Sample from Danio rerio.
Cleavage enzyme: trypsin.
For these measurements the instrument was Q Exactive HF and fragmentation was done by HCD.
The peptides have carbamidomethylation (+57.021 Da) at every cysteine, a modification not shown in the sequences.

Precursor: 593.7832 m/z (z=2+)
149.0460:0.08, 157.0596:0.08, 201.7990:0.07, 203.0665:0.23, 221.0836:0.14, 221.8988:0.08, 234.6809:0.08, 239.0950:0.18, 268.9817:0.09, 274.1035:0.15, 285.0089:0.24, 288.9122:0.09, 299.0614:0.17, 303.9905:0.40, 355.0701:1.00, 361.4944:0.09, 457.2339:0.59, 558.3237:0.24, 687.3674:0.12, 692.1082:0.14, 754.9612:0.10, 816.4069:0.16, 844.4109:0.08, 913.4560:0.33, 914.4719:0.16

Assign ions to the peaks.
203.07 (b2) | 274.10 (b3) | 457.23 (y8^2+) | 558.32 (y5) | 687.37 (y6) | 816.41 (y7) | 913.46 (y8)

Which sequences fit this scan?
SDAPEEPQSVK (confidence 0.99)

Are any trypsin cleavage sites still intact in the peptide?
There are none.